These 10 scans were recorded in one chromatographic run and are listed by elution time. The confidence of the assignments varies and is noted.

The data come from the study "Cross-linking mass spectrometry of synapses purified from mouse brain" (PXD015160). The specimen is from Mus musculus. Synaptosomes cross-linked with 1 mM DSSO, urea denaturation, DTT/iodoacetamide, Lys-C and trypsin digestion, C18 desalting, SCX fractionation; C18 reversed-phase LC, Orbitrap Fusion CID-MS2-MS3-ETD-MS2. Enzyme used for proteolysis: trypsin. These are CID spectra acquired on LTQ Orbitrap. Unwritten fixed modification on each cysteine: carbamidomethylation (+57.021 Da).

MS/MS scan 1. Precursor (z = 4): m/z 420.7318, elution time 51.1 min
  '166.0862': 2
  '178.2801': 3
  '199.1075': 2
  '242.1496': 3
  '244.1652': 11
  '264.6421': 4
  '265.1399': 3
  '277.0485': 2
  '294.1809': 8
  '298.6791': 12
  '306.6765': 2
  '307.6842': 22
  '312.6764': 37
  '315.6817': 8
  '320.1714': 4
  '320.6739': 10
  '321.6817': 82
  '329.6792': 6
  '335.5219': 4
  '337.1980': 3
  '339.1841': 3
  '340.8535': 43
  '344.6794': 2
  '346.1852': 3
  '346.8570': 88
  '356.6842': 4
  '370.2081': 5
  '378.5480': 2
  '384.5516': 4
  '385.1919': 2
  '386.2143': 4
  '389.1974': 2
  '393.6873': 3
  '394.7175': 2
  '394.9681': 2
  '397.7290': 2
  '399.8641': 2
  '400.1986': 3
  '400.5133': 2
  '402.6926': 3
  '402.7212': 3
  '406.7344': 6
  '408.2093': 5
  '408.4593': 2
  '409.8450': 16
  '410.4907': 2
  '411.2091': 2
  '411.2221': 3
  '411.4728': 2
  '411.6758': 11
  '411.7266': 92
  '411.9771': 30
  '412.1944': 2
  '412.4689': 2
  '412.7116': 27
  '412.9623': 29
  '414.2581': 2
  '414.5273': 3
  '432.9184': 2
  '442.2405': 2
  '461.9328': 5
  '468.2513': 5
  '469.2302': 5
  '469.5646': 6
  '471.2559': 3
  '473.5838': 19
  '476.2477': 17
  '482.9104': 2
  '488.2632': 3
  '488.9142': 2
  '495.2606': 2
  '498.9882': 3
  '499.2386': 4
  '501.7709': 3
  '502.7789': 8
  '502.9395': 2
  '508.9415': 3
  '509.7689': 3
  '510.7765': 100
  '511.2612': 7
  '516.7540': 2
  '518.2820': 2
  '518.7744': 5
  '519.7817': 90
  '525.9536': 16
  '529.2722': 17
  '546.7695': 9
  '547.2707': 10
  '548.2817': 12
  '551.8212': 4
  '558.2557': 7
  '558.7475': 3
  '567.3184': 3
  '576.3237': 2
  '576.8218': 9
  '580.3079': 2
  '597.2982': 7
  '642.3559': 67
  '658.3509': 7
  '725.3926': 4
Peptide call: no reliable match

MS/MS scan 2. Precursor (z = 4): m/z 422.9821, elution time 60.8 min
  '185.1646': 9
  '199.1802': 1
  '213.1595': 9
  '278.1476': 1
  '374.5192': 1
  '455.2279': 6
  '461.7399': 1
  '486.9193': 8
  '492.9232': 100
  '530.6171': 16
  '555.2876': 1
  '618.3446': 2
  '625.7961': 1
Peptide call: VLLLEAN[+0.9840]RHSPGPER
Probability correct: 0.80
Assignments: y(13)+++ (492.9232); y(14)+++ (530.6171); a(2) (185.1646); b(2) (213.1595); y(12)+++ (455.2279); y(5)++ (278.1476); y(5) (555.2876); y(11)++ (625.7961); y(10)+++ (374.5192)

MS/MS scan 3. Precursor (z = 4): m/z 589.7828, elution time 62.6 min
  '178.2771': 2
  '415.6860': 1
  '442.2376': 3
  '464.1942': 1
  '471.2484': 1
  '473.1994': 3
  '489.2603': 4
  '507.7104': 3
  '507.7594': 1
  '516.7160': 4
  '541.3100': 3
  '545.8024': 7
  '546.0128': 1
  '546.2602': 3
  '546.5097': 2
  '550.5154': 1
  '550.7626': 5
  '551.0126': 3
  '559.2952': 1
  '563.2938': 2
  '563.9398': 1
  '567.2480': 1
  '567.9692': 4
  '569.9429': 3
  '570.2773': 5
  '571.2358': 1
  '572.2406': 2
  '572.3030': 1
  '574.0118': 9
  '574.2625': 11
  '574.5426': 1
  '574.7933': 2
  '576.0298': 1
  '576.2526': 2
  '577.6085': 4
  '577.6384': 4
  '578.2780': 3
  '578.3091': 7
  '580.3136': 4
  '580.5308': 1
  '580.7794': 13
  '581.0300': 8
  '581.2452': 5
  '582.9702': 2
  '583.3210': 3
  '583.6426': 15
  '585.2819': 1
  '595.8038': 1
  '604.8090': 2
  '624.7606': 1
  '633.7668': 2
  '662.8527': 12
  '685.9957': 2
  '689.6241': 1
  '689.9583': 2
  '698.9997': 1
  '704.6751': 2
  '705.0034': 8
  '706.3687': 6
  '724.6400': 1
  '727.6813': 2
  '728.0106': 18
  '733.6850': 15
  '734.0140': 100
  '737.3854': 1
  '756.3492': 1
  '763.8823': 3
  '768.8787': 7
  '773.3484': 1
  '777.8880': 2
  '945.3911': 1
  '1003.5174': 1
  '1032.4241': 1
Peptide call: GVSGDREEN[+0.9840]SFSLNSSISSARR
Probability correct: 0.90
Assignments: y(20)+++ (734.0140); b(21)+++ (728.0106); y(12)++ (662.8527); y(19)+++ (705.0034); y(10)++ (545.8024); y(13)++ (706.3687); b(11)-H2O++ (581.2452); y(20)++++ (550.7626); y(9)++ (489.2603); b(10)++ (516.7160); y(11)-H2O++ (580.3136); b(10)-H2O++ (507.7104); y(14)++ (763.8823); y(12)+++ (442.2376); y(20)++++ M+1 (551.0126); b(9)++ (473.1994); y(18)+++ (685.9957); b(12)++ (633.7668); b(9)-H2O++ (464.1942); y(13)+++ (471.2484); b(12)-H2O++ (624.7606); b(8)++ (415.6860); p-H2O++++ (585.2819); b(10) (1032.4241); b(9) (945.3911); y(5)-NH3 (559.2952)

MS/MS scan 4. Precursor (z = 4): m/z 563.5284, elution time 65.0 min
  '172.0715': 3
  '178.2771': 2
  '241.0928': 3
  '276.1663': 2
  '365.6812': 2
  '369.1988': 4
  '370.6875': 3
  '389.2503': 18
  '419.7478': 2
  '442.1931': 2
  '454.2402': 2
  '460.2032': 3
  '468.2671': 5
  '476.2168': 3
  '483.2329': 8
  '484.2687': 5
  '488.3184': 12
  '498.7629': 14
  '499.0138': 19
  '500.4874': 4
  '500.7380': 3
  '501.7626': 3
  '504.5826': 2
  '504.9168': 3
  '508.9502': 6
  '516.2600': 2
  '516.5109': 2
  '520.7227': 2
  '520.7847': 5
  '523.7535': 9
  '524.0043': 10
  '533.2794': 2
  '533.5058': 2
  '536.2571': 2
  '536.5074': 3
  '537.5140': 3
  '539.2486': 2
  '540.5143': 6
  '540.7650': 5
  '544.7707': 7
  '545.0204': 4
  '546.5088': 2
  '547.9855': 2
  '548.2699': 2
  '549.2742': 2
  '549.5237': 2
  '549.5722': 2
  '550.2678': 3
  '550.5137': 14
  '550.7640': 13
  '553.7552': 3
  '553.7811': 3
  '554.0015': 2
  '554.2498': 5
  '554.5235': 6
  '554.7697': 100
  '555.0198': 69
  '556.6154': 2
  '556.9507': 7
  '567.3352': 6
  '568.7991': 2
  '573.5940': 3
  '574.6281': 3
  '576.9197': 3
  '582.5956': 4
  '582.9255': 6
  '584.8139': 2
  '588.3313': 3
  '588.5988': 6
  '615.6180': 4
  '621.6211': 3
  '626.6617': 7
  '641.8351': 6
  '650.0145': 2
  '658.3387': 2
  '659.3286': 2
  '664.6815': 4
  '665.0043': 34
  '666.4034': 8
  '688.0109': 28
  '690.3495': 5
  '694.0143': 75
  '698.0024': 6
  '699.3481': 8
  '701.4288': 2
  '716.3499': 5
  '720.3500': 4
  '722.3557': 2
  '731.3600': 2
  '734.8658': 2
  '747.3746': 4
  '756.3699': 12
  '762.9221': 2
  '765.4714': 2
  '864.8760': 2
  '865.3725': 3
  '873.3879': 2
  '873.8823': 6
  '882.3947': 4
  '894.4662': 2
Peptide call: GNSDRPLNDNQW[+15.9949]HNVVITR
Probability correct: 0.70
Assignments: y(17)+++ (694.0143); y(16)+++ (665.0043); y(3) (389.2503); y(4) (488.3184); y(12)++ (756.3699); y(11)++ (699.3481); y(15)+++ (626.6617); y(10)++ (641.8351); b(15)-NH3++ (873.8823); b(15)+++ (588.5988); y(11)-H2O++ (690.3495); y(8)++ (520.7847); b(15)++ (882.3947); y(14)+++ (574.6281); b(16)+++ (621.6211); b(2) (172.0715); b(3)-H2O (241.0928); b(9)-H2O++ (476.2168); b(7)++ (370.6875); y(12)+++ M+1 (504.9168); y(12)+++ (504.5826); y(18)++++ M+1 (549.5237); y(9)++ (584.8139); b(15)-H2O++ (873.3879); y(18)++++ (549.2742); y(2) (276.1663); y(7)++ (419.7478); b(7)-H2O (722.3557); y(6) (701.4288)

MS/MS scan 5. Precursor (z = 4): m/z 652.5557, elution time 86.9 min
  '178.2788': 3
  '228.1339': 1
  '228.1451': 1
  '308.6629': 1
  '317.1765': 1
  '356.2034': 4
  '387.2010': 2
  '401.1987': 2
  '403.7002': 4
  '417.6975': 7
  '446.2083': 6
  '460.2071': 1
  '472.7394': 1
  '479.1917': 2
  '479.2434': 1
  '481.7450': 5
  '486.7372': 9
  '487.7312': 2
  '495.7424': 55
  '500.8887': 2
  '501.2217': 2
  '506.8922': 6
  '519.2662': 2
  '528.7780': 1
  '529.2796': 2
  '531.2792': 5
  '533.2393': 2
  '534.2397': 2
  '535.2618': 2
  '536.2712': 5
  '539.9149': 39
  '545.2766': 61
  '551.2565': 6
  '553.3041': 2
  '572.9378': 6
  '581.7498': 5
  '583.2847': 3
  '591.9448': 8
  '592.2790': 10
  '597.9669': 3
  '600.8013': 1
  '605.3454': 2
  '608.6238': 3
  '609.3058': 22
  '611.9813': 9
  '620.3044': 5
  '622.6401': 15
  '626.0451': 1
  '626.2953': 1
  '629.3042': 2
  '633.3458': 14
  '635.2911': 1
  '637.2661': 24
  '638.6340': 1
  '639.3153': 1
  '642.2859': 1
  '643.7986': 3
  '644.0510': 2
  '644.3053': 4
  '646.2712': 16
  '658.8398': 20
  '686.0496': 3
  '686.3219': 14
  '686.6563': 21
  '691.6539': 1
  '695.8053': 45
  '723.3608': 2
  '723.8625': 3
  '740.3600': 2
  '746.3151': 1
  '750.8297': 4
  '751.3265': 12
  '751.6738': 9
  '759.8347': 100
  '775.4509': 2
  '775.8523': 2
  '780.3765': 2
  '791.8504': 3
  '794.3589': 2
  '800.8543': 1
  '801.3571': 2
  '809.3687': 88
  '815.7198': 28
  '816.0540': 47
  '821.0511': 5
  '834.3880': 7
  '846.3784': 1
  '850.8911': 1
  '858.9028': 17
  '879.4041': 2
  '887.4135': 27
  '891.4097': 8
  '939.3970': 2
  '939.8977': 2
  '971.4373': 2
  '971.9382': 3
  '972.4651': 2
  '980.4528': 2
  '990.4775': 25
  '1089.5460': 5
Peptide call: ARQYPW[+31.9898]GVVQVENENHCDFVK
Probability correct: 0.80
Assignments: y(12)++ (759.8347); y(13)++ (809.3687); b(9)++ (545.2766); b(8)++ (495.7424); y(11)++ (695.8053); y(13)+++ (539.9149); y(15)++ (887.4135); b(8) (990.4775); y(10)-H2O++ (637.2661); b(10)++ (609.3058); b(11)++ (658.8398); y(14)++ (858.9028); y(10)++ (646.2712); y(15)+++ M+1 (592.2790); b(8)-H2O++ (486.7372); y(15)+++ (591.9448); b(7) (891.4097); b(6) (834.3880); b(6)++ (417.6975); y(12)+++ (506.8922); b(7)++ (446.2083); y(14)+++ (572.9378); b(9)-H2O++ (536.2712); b(9) (1089.5460); y(9)++ (581.7498); b(3) (356.2034); y(12)-H2O++ (750.8297); b(12)++ M+1 (723.8625); b(4) (519.2662); b(12)++ (723.3608); y(13)-NH3++ M+1 (801.3571); b(13)++ (780.3765); b(8)-H2O (972.4651); int YPW[+31.9898] (479.1917); b(2) (228.1451); y(7)++ (460.2071); int VQ (228.1339); b(5)++ (308.6629); y(13)-NH3++ (800.8543)

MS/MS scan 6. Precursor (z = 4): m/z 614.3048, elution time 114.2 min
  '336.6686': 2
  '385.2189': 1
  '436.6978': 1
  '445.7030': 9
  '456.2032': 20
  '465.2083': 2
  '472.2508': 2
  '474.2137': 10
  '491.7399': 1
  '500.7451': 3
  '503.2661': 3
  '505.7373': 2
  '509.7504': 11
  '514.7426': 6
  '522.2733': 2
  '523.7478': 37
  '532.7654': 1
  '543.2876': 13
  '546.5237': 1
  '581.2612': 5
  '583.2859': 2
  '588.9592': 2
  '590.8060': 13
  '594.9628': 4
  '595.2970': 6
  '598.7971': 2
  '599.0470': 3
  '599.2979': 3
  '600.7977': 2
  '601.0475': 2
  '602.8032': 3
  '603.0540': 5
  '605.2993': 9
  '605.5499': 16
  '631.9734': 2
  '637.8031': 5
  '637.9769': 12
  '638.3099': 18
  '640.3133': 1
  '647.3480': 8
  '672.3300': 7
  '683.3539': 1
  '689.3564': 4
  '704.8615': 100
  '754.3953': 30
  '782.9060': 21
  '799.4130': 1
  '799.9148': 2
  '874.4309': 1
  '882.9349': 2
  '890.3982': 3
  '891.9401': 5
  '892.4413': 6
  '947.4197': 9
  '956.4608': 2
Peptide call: RIDSAEW[+31.9898]GVDLPSVEAQLGSHR
Probability correct: 0.40
Assignments: y(13)++ (704.8615); b(9)++ (523.7478); y(14)++ (754.3953); y(15)++ (782.9060); y(17)+++ M+1 (638.3099); y(11)++ (590.8060); b(5) (543.2876); y(17)+++ (637.9769); b(8)++ (474.2137); b(7)++ (445.7030); b(8) (947.4197); y(12)++ (647.3480); b(6) (672.3300); y(16)++ M+1 (892.4413); y(16)+++ M+1 (595.2970); b(9)-H2O++ (514.7426); b(11)++ (637.8031); b(10)++ (581.2612); y(16)++ (891.9401); y(16)+++ (594.9628); y(14)+++ (503.2661); b(7) (890.3982); b(6)++ (336.6686); y(16)-H2O++ (882.9349); y(15)+++ (522.2733); y(17)++ (956.4608); b(4) (472.2508); b(8)-H2O++ (465.2083); b(7)-H2O++ (436.6978); b(3) (385.2189)

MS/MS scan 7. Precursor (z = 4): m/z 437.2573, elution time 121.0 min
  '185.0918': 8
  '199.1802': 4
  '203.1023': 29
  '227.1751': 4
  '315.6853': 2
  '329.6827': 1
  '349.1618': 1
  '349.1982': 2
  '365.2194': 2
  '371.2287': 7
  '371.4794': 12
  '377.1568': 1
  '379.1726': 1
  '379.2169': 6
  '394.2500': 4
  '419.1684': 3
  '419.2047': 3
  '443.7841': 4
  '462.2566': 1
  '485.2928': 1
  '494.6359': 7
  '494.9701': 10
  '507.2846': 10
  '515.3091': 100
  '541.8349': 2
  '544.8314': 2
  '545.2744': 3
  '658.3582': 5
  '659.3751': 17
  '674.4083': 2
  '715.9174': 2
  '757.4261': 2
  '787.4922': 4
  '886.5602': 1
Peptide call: LLGNM[+15.9949]IVIVLGHH[+15.9949]LGK
Probability correct: 0.20
Alternative assignments: LLGNM[+15.9949]IVIVLGH[+15.9949]HLGK [0.20]
The fragments leave the site open.
Assignments for the leading candidate: y(14)+++ (507.2846); b(6) (658.3582); b(2) (227.1751); a(2) (199.1802); b(5) (545.2744); y(10)++ (544.8314); b(7) (757.4261)

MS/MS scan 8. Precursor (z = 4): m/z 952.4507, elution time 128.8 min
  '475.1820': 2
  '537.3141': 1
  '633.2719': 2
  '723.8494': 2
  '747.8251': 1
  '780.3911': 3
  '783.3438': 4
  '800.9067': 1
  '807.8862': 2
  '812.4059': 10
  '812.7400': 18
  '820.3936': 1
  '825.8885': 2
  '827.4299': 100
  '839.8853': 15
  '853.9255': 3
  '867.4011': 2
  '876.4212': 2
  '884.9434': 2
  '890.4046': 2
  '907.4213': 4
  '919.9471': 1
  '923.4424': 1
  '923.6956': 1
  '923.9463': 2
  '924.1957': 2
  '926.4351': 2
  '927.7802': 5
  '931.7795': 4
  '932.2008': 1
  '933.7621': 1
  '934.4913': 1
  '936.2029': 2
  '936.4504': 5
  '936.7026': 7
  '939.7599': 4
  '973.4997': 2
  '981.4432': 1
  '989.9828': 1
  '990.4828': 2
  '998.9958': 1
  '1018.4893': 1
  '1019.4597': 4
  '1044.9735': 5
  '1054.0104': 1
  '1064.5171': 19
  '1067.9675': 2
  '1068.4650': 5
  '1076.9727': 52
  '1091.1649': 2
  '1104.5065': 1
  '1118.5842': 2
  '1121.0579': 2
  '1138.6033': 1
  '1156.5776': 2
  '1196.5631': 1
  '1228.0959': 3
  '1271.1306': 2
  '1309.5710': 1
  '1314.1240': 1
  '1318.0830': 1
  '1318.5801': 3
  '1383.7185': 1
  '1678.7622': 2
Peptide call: DGRDYFINHM[+15.9949]TQAIPFDDPRFDSCQIIPPAPR via the M+1 peak
Probability correct: 0.80
Alternative assignments: DGRDYFINH[+15.9949]MTQAIPFDDPRFDSCQIIPPAPR via the M+1 peak [0.05]
The fragments leave the site open.
Assignments for the leading candidate: y(14)++ (827.4299); b(18)++ (1076.9727); y(18)++ (1064.5171); b(14)++ (839.8853); p-CH4SO++++ M+2 (936.7026); b(18)-NH3++ (1068.4650); p-CH4SO++++ M+1 (936.4504); b(13)++ (783.3438); b(17)++ (1019.4597); y(22)++ (1271.1306); y(19)++ (1121.0579); y(31)++++ M+2 (923.9463); b(18)-H2O++ (1067.9675); b(14) (1678.7622); int PFDD (475.1820); b(7) (867.4011); p-CH4SO++++ (936.2029); y(31)++++ M+3 (924.1957); y(15)++ (884.9434); y(20)++ (1156.5776); b(10)++ (633.2719); y(10) (1138.6033); b(8) (981.4432); y(5) (537.3141); b(12)++ (747.8251); y(31)++++ (923.4424); y(31)++++ M+1 (923.6956)

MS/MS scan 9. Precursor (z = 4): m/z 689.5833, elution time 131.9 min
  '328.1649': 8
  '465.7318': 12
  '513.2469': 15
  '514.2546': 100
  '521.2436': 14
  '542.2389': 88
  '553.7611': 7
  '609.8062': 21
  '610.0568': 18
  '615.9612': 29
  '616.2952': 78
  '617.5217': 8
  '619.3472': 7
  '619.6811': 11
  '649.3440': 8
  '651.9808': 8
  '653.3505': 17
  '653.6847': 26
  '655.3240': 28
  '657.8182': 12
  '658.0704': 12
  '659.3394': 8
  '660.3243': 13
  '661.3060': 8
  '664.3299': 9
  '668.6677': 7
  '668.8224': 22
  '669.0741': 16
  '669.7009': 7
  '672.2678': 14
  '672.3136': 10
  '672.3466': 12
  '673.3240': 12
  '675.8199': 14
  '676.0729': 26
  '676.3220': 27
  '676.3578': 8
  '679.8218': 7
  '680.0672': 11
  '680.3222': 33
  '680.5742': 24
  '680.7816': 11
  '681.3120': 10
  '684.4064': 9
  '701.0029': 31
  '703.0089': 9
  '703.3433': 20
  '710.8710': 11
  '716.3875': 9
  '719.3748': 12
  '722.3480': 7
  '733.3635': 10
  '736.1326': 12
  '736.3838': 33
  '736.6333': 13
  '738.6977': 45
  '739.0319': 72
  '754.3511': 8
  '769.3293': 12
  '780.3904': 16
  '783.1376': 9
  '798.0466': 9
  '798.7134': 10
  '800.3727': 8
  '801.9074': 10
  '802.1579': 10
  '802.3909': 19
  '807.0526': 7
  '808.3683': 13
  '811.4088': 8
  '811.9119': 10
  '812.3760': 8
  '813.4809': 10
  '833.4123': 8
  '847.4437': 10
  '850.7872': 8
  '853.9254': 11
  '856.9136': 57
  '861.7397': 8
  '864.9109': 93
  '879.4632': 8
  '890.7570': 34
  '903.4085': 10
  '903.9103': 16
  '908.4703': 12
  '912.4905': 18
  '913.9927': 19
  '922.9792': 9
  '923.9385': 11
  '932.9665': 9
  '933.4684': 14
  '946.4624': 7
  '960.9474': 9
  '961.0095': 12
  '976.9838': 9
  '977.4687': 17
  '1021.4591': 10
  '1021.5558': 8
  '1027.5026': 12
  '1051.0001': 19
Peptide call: YHQFIVECH[+15.9949]GNTLLPQFLGM[+15.9949]YR
Probability correct: 0.30
Alternative assignments: YH[+15.9949]QFIVECHGNTLLPQFLGM[+15.9949]YR [0.05]
The fragments leave the site open.
Assignments for the leading candidate: y(8)++ (514.2546); b(14)++ (864.9109); y(4) (542.2389); b(18)+++ M+1 (739.0319); b(18)+++ (738.6977); b(17)+++ (701.0029); y(5) (655.3240); b(17)++ (1051.0001); y(6) (802.3909); b(16)++ (977.4687); b(13)++ (808.3683); y(8) (1027.5026); y(7)++ (465.7318); b(5)-NH3 (672.3136); y(5)++ (328.1649); b(16)+++ (651.9808)

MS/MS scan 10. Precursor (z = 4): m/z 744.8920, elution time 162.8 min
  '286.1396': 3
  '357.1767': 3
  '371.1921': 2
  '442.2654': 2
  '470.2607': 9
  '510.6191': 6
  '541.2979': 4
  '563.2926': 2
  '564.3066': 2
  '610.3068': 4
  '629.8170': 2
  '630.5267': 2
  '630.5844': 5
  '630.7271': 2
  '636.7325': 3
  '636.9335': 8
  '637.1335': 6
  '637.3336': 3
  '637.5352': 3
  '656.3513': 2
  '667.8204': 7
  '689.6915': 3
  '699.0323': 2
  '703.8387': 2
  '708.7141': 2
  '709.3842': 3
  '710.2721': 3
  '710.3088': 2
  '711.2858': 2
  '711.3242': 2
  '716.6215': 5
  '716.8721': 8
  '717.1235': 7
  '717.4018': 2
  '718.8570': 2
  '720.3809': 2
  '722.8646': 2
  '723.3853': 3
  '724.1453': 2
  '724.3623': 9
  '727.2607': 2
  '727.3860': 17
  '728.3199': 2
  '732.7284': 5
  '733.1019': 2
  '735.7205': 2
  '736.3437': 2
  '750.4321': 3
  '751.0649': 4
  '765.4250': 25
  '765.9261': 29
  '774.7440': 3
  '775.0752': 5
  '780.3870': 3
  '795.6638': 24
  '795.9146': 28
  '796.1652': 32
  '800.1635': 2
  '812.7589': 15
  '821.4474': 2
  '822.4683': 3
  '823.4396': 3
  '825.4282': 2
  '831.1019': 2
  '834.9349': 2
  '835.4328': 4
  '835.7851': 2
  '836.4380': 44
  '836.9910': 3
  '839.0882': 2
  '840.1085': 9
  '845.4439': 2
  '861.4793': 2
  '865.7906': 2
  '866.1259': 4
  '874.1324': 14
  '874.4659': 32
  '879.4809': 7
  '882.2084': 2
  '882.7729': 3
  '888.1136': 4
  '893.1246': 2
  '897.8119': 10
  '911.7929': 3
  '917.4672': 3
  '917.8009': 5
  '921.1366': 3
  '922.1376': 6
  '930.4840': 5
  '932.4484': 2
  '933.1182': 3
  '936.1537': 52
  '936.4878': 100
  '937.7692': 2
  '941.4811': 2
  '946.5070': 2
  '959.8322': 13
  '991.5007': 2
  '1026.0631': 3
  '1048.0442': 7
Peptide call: VADALANAAGHLDDLPGALSALSDLHAHKL
Probability correct: 0.90
Assignments: y(28)+++ M+1 (936.4878); y(28)+++ (936.1537); y(25)+++ (836.4380); y(26)+++ M+1 (874.4659); y(15)++ M+1 (765.9261); y(15)++ (765.4250); y(21)+++ (727.3860); y(24)+++ (812.7589); y(26)+++ (874.1324); y(29)+++ (959.8322); y(27)+++ (897.8119); b(15)++ (724.3623); b(5) (470.2607); y(17)++ (879.4809); b(14)++ (667.8204); y(15)+++ (510.6191); y(23)+++ M+1 (775.0752); b(13)++ (610.3068); b(6) (541.2979); y(22)+++ (751.0649); b(9)-NH3 (780.3870); b(4) (357.1767); y(23)+++ (774.7440); b(7)-H2O (637.3336); b(3) (286.1396); int ADAL (371.1921); a(5) (442.2654); b(11) (991.5007)